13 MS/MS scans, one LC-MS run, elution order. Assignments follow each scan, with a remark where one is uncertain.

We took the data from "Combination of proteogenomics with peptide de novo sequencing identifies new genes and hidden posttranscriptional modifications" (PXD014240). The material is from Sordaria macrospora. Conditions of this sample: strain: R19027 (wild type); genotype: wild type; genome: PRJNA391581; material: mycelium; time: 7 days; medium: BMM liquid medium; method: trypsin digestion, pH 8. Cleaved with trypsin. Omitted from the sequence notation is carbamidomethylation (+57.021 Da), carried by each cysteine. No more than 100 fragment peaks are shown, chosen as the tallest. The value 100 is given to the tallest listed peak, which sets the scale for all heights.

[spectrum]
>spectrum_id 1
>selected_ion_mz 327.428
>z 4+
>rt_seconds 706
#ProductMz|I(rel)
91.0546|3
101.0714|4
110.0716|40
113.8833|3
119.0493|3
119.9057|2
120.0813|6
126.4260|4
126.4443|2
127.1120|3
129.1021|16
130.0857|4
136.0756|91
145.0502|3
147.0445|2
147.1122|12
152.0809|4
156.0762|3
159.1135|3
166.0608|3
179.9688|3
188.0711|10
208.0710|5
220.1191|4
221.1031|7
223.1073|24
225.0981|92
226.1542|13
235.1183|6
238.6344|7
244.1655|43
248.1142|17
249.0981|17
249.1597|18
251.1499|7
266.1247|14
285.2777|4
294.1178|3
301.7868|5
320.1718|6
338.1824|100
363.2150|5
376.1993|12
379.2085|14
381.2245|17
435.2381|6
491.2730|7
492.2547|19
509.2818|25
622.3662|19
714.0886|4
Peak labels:
338.1824 → b3
225.0981 → b2
136.0756 → Y immonium
244.1655 → y2
110.0716 → H immonium
509.2818 → y4
622.3662 → y5
492.2547 → y4-NH3
381.2245 → y3
129.1021 → y1-H2O
379.2085 → internal IQH
266.1247 → internal QH
226.1542 → y2-H2O
147.1122 → y1
251.1499 → internal HI
491.2730 → y4-H2O
320.1718 → b3-H2O
235.1183 → internal HP
435.2381 → b4
363.2150 → y3-H2O
130.0857 → y1-NH3
101.0714 → Q immonium
Hits:
  SHIPSYIQHPK	99%
Mods: none | Monoisotopic mass: 1305.6830 Da | Share of listed intensity explained: 75% | Backbone bonds with an ion: 8 of 10 | Stretches of unproven order: S1-H2, S5-Y6

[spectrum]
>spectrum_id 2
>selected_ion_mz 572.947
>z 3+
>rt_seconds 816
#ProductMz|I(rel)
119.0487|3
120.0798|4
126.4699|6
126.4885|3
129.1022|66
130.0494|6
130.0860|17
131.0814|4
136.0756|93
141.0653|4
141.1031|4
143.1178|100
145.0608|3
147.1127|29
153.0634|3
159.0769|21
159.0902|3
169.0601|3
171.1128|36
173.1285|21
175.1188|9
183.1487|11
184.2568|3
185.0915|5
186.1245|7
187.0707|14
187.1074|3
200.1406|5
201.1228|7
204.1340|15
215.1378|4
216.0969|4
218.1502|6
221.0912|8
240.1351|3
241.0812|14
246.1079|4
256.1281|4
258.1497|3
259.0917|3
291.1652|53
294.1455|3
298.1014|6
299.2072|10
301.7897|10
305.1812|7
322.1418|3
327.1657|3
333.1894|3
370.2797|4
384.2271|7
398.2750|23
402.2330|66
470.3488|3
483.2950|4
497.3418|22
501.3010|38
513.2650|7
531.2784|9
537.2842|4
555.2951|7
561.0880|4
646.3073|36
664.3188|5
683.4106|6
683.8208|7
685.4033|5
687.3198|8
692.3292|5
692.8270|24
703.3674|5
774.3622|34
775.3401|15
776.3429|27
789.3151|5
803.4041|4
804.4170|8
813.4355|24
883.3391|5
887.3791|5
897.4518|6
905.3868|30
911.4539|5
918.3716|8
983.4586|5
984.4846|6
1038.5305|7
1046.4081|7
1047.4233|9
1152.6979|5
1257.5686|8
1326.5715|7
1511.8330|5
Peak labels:
129.1022 → y1-H2O
402.2330 → y4
646.3073 → y6
147.1127 → y1
776.3429 → y7 M+1
398.2750 → b4
497.3418 → b5
130.0860 → y1-NH3
775.3401 → y7
299.2072 → b3
531.2784 → y5
513.2650 → y5-H2O
305.1812 → y3
201.1228 → y2-NH3
384.2271 → y4-H2O
218.1502 → y2
683.4106 → b7
887.3791 → y8-NH3
200.1406 → b2
256.1281 → internal PSA
370.2797 → a4
141.1031 → b3-H2O(2+)
Hits:
  KAVVVEGEEEDEPSAK picked at isotope +1	90%
Mods: none | Monoisotopic mass: 1714.8261 Da | Share of listed intensity explained: 32% | Backbone bonds with an ion: 12 of 15 | Stretches of unproven order: K1-A2, E6-G7

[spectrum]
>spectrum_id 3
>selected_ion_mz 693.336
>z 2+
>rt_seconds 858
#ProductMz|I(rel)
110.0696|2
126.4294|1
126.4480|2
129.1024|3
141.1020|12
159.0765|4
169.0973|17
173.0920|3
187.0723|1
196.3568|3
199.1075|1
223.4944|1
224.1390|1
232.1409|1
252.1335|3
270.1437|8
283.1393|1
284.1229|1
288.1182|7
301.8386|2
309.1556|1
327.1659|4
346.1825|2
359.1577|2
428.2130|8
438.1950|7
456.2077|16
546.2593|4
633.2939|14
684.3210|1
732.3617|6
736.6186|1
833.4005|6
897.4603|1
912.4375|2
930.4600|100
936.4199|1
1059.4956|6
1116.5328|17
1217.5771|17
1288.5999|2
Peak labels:
930.4600 → y9
1217.5771 → y12
169.0973 → b2
1116.5328 → y11
456.2077 → b5
633.2939 → y6
141.1020 → a2
428.2130 → a5
270.1437 → b3
288.1182 → internal TGE
438.1950 → b5-H2O
732.3617 → y7
833.4005 → y8
1059.4956 → y10
159.0765 → internal TG
546.2593 → y5
327.1659 → b4
252.1335 → b3-H2O
173.0920 → internal AT
346.1825 → y3
1288.5999 → y13
359.1577 → internal ATGE
912.4375 → y9-H2O
684.3210 → parent-H2O(2+)
284.1229 → internal GEP
199.1075 → internal PT
187.0723 → internal GE
232.1409 → y2
309.1556 → b4-H2O
Hits:
  PATGEPTVSAENGR	99%
Mods: none | Monoisotopic mass: 1384.6583 Da | Share of listed intensity explained: 94% | Backbone bonds with an ion: 11 of 13 | Stretches of unproven order: A10-E11, G13-R14

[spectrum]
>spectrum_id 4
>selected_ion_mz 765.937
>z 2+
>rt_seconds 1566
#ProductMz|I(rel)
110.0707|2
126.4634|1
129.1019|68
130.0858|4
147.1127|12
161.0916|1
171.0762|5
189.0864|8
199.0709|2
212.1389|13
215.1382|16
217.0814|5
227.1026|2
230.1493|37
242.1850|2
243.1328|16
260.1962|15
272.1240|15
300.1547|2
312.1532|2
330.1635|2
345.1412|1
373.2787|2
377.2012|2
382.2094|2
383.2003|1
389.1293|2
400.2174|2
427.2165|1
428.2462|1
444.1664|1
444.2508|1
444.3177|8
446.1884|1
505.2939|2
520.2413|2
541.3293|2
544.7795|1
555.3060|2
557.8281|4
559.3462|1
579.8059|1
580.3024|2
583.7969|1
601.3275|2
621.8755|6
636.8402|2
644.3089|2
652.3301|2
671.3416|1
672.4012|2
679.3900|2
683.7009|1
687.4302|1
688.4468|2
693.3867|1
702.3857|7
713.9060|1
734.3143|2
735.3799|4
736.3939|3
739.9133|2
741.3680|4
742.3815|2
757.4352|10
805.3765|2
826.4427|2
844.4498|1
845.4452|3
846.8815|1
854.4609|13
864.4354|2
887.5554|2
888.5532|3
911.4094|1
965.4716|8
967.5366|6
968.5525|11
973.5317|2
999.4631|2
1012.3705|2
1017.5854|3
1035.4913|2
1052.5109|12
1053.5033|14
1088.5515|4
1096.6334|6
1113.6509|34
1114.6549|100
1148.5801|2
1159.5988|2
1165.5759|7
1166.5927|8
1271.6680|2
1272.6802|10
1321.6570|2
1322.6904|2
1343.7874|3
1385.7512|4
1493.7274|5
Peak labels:
129.1019 → y1-H2O
1113.6509 → y10
272.1240 → b3-H2O
260.1962 → y2
147.1127 → y1
757.4352 → parent-NH3(2+)
189.0864 → b2
444.3177 → y4
1096.6334 → y10-NH3
171.0762 → b2-H2O
130.0858 → y1-NH3
400.2174 → b4-H2O
1271.6680 → b12
312.1532 → internal ESL-H2O
330.1635 → internal ESL
826.4427 → b8-H2O
300.1547 → internal DAI
887.5554 → y8
373.2787 → y3
242.1850 → y2-H2O
541.3293 → y5-H2O
161.0916 → a2
844.4498 → b8
713.9060 → y13-NH3(2+)
687.4302 → y6
579.8059 → b11(2+)
427.2165 → internal PESL
559.3462 → y5
Hits:
  STTKPESLKDAILK	90%
Mods: none | Monoisotopic mass: 1529.8665 Da | Share of listed intensity explained: 34% | Backbone bonds with an ion: 9 of 13 | Stretches of unproven order: S1-T2, T3-K4, P5-E6, S7-L8

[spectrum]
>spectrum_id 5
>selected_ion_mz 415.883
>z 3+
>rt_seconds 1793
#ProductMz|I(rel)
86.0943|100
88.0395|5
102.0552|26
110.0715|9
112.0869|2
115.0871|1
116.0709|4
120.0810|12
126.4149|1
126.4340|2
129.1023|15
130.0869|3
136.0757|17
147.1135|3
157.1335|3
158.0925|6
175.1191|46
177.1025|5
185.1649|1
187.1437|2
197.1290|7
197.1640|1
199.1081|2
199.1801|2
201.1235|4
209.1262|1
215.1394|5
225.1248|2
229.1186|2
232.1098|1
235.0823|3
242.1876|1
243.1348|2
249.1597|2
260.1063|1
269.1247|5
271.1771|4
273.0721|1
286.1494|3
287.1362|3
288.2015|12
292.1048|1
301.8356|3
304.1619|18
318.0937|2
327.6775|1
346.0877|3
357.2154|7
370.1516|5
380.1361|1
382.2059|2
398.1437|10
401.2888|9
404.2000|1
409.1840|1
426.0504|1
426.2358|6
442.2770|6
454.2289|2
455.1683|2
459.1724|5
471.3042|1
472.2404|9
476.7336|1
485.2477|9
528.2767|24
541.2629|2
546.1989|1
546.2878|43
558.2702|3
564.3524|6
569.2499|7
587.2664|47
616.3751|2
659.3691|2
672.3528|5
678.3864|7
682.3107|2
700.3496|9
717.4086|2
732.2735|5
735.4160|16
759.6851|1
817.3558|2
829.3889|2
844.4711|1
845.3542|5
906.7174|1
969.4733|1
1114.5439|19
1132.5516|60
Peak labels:
86.0943 → L/I immonium
587.2664 → b5
175.1191 → y1
546.2878 → y4
102.0552 → E immonium
528.2767 → y4-H2O
304.1619 → y2
700.3496 → b6
472.2404 → b4
569.2499 → b5-H2O
357.2154 → b3
158.0925 → y1-NH3
215.1394 → internal LE-CO
459.1724 → internal LDDD
672.3528 → a6
88.0395 → D immonium
201.1235 → internal LD-CO
287.1362 → y2-NH3
346.0877 → internal DDD
286.1494 → y2-H2O
229.1186 → internal LD
243.1348 → internal LE
225.1248 → internal LE-H2O
454.2289 → b4-H2O
112.0869 → R-NH3 immonium
829.3889 → b7
659.3691 → y5
209.1262 → y3(2+)
242.1876 → b2
Hits:
  KLDDDLELER	99%
Mods: none | Monoisotopic mass: 1244.6248 Da | Share of listed intensity explained: 55% | Backbone bonds with an ion: 8 of 9 | Stretches of unproven order: K1-L2

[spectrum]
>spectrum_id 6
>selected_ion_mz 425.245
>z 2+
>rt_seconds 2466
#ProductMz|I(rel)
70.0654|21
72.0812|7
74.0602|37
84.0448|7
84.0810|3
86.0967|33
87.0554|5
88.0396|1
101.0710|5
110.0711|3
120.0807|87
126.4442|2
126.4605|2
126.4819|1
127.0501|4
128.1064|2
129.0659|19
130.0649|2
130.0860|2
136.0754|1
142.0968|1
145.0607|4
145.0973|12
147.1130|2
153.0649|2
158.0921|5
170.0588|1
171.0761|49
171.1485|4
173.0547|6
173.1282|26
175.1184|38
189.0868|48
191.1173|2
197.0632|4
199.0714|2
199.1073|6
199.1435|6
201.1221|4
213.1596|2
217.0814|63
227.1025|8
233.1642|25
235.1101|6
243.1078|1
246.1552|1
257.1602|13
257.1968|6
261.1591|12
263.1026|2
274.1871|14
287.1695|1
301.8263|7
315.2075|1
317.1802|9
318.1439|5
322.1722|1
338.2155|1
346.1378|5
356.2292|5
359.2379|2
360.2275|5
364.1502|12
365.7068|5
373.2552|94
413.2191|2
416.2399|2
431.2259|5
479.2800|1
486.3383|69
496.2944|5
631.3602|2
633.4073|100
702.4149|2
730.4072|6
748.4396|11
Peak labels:
633.4073 → y5
373.2552 → y3
120.0807 → F immonium
486.3383 → y4
217.0814 → b2
189.0868 → a2
175.1184 → y1
74.0602 → a1
86.0967 → L/I immonium
233.1642 → internal FI-CO
274.1871 → y2
257.1602 → y2-NH3
364.1502 → b3
261.1591 → internal FI
748.4396 → y6
72.0812 → V immonium
199.1435 → internal VV
356.2292 → y3-NH3
346.1378 → b3-H2O
360.2275 → internal FIV
158.0921 → y1-NH3
171.1485 → internal VV-CO
213.1596 → internal IV
416.2399 → parent-H2O(2+)
263.1026 → internal DF
199.0714 → b2-H2O
88.0396 → D immonium
Hits:
  TDFIVVR	99%
Mods: none | Monoisotopic mass: 848.4756 Da | Share of listed intensity explained: 72% | Backbone bonds with an ion: 6 of 6 | Stretches of unproven order: none

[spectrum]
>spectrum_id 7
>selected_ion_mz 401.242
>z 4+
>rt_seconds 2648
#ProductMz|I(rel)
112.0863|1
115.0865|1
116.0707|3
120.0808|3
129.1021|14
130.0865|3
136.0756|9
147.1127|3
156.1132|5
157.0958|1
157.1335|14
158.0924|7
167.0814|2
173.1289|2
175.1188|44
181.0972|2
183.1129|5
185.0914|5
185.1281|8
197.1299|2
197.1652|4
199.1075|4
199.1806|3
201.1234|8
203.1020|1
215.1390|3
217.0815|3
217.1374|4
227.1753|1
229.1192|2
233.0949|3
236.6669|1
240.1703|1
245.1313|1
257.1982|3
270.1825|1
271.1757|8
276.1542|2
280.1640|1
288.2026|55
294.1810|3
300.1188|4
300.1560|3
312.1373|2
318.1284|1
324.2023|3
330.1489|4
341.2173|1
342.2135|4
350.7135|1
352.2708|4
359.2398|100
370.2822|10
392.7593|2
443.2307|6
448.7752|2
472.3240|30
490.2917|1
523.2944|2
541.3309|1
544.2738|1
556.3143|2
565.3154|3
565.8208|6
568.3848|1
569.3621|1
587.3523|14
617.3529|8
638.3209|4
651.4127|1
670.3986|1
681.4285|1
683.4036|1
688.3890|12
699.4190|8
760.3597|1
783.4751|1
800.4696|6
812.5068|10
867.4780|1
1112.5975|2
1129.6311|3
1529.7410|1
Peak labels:
359.2398 → y3
288.2026 → y2
175.1188 → y1
472.3240 → y4
587.3523 → y5
157.1335 → internal LA-CO
129.1021 → b2(2+)
688.3890 → y6
812.5068 → b7
370.2822 → b3
699.4190 → b6
185.1281 → internal LA
201.1234 → internal DL-CO
271.1757 → y2-NH3
158.0924 → y1-NH3
565.8208 → b10(2+) M+1
443.2307 → internal LPTM
185.0914 → internal TT-H2O
199.1075 → internal PT
330.1489 → internal PTM
352.2708 → b3-H2O
300.1188 → internal TTD-H2O
342.2135 → y3-NH3
217.1374 → internal ML-CO
294.1810 → y5(2+)
257.1982 → b2
217.0815 → internal TD
233.0949 → internal TM
565.3154 → b10(2+)
215.1390 → internal LT
300.1560 → internal DLA
1129.6311 → b10
1112.5975 → b10-NH3
229.1192 → internal DL
312.1373 → internal PTM-H2O
181.0972 → internal PT-H2O
556.3143 → b10-H2O(2+)
197.1299 → internal LT-H2O
236.6669 → y4(2+)
318.1284 → internal TTD
245.1313 → internal ML
112.0863 → R-NH3 immonium
203.1020 → internal TT
240.1703 → b2-NH3
568.3848 → b5
Hits:
  KKLPTMLTTDLALR picked at isotope +1	99%
Mods: none | Monoisotopic mass: 1599.9382 Da | Share of listed intensity explained: 82% | Backbone bonds with an ion: 11 of 13 | Stretches of unproven order: P4-T5

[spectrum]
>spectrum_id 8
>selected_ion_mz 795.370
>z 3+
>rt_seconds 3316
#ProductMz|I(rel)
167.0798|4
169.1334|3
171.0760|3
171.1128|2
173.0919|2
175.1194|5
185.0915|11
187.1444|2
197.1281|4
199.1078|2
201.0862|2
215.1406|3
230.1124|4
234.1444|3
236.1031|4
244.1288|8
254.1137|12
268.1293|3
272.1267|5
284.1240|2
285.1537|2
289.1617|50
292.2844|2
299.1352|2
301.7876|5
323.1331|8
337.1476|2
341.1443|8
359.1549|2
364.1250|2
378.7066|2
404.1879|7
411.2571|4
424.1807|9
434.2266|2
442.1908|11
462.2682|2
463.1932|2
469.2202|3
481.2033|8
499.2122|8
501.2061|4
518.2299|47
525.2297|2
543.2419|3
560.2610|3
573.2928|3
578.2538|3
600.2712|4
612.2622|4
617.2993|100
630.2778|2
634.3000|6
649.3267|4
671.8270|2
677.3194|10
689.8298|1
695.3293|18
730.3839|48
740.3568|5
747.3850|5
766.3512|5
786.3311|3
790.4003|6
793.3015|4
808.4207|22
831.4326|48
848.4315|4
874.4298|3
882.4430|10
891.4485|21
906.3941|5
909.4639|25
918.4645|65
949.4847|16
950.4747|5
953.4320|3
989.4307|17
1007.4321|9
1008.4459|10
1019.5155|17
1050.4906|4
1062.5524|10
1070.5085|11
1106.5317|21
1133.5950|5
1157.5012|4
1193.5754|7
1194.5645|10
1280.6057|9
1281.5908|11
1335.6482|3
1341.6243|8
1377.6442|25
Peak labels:
617.2993 → y5
918.4645 → y8
289.1617 → y2
730.3839 → y6
831.4326 → y7
518.2299 → y4
1377.6442 → y13
909.4639 → b9-H3PO4
808.4207 → b8-H3PO4
1106.5317 → y10
695.3293 → b7-H3PO4
1019.5155 → y9
989.4307 → b9-H2O
185.0915 → internal PS
1007.4321 → b9
1280.6057 → y12
499.2122 → b5-H3PO4
404.1879 → y3
1193.5754 → y11
175.1194 → y1
906.3941 → b8
793.3015 → b7
411.2571 → internal PVLT
600.2712 → y5-NH3
230.1124 → internal TQ
167.0798 → internal PS-H2O
197.1281 → internal PV
501.2061 → y4-NH3
215.1406 → internal LT
169.1334 → internal PV-CO
364.1250 → internal S[+79.9663]PV
359.1549 → internal PSSS
187.1444 → internal LT-CO
284.1240 → b3-H2O
199.1078 → internal TP
201.0862 → b2
173.0919 → a2
171.1128 → internal TP-CO
Hits:
  EATQS[+79.9663]PVLTPSSSTSTLVNDNR	85%
  EAT[+79.9663]QSPVLTPSSSTSTLVNDNR	10%
Mods: phosphorylation on S5 | Monoisotopic mass: 2383.0904 Da | Share of listed intensity explained: 66% | Backbone bonds with an ion: 16 of 21 | Stretches of unproven order: E1-A2, T3-V7

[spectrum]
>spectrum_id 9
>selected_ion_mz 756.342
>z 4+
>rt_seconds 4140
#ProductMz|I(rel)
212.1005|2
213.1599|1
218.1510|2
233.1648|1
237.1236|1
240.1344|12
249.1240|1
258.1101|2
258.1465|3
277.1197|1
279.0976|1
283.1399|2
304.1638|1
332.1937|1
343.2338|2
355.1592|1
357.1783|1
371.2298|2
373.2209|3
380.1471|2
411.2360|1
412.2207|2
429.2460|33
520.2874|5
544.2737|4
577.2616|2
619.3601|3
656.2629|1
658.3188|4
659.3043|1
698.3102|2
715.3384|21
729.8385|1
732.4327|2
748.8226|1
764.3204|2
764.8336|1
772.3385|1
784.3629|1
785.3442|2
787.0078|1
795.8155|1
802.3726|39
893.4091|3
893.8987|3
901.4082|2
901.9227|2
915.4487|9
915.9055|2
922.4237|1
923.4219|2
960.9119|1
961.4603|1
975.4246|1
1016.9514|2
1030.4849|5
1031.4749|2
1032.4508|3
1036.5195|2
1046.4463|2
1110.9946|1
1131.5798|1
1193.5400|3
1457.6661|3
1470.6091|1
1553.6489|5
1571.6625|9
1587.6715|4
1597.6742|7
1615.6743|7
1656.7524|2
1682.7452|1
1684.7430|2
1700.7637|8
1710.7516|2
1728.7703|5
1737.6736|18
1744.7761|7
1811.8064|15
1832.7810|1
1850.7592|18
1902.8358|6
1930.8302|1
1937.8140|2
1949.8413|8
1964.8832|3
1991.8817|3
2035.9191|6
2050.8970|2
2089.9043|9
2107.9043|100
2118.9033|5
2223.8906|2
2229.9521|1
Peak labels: none made
Hits: unknown

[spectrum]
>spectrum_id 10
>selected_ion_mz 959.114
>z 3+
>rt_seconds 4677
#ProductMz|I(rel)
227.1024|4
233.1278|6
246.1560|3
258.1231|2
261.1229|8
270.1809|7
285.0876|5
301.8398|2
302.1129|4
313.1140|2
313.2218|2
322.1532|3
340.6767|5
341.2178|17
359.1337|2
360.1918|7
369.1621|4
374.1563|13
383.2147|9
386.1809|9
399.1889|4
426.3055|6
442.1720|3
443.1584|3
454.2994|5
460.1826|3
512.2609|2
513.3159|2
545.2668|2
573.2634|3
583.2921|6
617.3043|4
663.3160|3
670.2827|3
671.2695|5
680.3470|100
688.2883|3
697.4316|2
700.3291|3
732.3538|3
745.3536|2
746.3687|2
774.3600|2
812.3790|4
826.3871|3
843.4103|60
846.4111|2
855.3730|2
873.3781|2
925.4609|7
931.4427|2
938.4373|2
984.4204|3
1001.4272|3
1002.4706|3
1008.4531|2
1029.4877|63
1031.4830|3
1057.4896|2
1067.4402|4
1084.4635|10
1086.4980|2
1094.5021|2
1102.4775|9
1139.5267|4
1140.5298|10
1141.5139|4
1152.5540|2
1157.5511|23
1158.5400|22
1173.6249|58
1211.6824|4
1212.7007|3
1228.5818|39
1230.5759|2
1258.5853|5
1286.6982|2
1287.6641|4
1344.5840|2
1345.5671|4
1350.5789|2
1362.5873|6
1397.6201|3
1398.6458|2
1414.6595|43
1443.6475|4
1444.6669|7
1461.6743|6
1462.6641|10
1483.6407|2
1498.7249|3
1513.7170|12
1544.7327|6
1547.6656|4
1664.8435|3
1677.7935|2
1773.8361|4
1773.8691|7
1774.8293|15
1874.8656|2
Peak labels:
680.3470 → y6
1029.4877 → y8
843.4103 → y7
1414.6595 → y11
1228.5818 → y10
1157.5511 → y9
1513.7170 → y12
1084.4635 → b10-H2O
1140.5298 → y9-NH3
383.2147 → y3
1102.4775 → b10
386.1809 → internal WAQ
261.1229 → internal PY
360.1918 → internal PYV
233.1278 → internal PY-CO
1461.6743 → b13
583.2921 → y5
1362.5873 → b12
340.6767 → y6(2+)
1773.8361 → y14
1139.5267 → y9-H2O
1443.6475 → b13-H2O
617.3043 → internal PYVWA
1345.5671 → b12-NH3
302.1129 → b2
573.2634 → b5
663.3160 → y6-NH3
246.1560 → y2
670.2827 → b6-H2O
1001.4272 → b9
826.3871 → y7-NH3
688.2883 → b6
1397.6201 → y11-NH3
460.1826 → b4
442.1720 → b4-H2O
1057.4896 → y17-NH3(2+)
258.1231 → internal WA
359.1337 → b3
512.2609 → y4
873.3781 → b8
855.3730 → b8-H2O
1344.5840 → b12-H2O
545.2668 → a5
Hits:
  WDGTLDGQQTPYVWAQWYPAEHAR	99%
Mods: none | Monoisotopic mass: 2874.3150 Da | Share of listed intensity explained: 62% | Backbone bonds with an ion: 19 of 23 | Stretches of unproven order: W1-D2, G7-Q8, P11-Y12, A23-R24

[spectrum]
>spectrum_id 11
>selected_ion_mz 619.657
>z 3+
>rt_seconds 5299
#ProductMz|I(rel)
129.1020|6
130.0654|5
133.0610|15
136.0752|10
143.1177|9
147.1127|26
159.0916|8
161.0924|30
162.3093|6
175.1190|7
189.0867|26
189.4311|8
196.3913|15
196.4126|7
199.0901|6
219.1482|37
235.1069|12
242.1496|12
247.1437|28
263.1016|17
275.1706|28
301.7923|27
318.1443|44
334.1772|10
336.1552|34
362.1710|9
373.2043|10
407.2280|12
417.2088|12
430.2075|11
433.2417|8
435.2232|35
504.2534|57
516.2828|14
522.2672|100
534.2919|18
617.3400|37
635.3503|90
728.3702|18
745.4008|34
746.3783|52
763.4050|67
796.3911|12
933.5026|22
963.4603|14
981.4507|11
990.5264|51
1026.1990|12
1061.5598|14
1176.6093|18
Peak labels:
522.2672 → y5
635.3503 → y6
763.4050 → y7
746.3783 → y7-NH3
990.5264 → y10
318.1443 → b3-H2O
219.1482 → internal FV-CO
435.2232 → b4
336.1552 → b3
161.0924 → a2
275.1706 → y3
247.1437 → internal FV
147.1127 → y1
189.0867 → b2
534.2919 → b5
1176.6093 → y12
263.1016 → internal FD
516.2828 → b5-H2O
963.4603 → b10-H2O
417.2088 → b4-H2O
407.2280 → a4
796.3911 → b7
235.1069 → internal SF
242.1496 → internal LQ
334.1772 → internal SFV
362.1710 → internal VFD
433.2417 → internal SFVV
159.0916 → W immonium
129.1020 → y1-H2O
Hits:
  TSFVVFDAGGLQLGW[+3.9949]GAK	90%
Mods: oxidation to kynurenine on W15 | Monoisotopic mass: 1855.9468 Da | Share of listed intensity explained: 71% | Backbone bonds with an ion: 12 of 17 | Stretches of unproven order: T1-S2, G9-L11, G14-W15, G16-A17

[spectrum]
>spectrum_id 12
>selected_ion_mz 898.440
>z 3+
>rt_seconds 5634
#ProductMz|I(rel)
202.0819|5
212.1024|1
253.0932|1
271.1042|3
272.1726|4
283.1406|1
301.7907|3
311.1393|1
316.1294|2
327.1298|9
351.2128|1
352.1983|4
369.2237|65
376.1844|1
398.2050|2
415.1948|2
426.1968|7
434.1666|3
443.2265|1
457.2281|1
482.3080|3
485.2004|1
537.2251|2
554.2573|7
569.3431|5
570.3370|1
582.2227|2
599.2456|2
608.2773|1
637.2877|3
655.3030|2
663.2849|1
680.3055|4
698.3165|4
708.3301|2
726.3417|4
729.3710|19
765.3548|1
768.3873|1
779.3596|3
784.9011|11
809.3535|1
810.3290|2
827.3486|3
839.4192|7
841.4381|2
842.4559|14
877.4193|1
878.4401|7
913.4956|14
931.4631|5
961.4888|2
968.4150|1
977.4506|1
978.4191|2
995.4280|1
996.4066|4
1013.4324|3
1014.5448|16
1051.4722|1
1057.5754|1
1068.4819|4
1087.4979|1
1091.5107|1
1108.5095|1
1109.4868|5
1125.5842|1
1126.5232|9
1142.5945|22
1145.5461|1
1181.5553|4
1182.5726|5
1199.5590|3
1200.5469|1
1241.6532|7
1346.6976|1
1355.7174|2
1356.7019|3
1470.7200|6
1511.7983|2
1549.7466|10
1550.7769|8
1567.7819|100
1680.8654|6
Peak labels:
1567.7819 → y14
369.2237 → y3
1142.5945 → y10
729.3710 → y6
1014.5448 → y9
913.4956 → y8
842.4559 → y7
327.1298 → internal PNN[+0.9840]
1126.5232 → b9
1550.7769 → y14-NH3
554.2573 → internal PNN[+0.9840]VQ
1241.6532 → y11
426.1968 → internal PNN[+0.9840]V
1680.8654 → y15
1470.7200 → y13
202.0819 → b2
1109.4868 → b9-NH3
569.3431 → y5
680.3055 → b6-H2O
272.1726 → y2
996.4066 → b8-NH3
698.3165 → b6
352.1983 → y3-NH3
434.1666 → b4-H2O
271.1042 → b3-H2O
1013.4324 → b8
827.3486 → b7
1356.7019 → y12
482.3080 → y4
810.3290 → b7-NH3
582.2227 → b5-NH3
316.1294 → internal EW
655.3030 → internal PNN[+0.9840]VQT
415.1948 → internal VEW
599.2456 → b5
1125.5842 → y10-NH3
212.1024 → internal PN
351.2128 → y3-H2O
311.1393 → internal YF
995.4280 → b8-H2O
809.3535 → b7-H2O
376.1844 → internal FVE
1108.5095 → b9-H2O
485.2004 → internal SSYF
Hits:
  NSSYFVEWIPNN[+0.9840]VQTALCSIPPR	60%
  NSSYFVEWIPN[+0.9840]NVQTALCSIPPR	35%

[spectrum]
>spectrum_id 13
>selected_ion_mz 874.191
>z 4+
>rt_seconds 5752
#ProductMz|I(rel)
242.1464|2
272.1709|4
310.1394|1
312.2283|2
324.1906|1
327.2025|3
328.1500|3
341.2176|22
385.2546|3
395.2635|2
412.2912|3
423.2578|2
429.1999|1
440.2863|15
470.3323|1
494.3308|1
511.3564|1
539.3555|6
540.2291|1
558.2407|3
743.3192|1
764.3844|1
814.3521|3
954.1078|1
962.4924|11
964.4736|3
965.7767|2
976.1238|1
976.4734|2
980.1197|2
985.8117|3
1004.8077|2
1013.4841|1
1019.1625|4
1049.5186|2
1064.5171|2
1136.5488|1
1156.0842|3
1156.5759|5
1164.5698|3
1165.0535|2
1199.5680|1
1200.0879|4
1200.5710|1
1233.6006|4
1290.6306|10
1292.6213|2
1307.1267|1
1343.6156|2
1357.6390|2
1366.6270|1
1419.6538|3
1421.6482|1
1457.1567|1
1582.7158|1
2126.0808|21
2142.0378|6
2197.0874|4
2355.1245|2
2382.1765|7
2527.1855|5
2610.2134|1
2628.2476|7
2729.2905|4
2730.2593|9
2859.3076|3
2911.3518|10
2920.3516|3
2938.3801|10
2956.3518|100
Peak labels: none made
Hits: no reliable match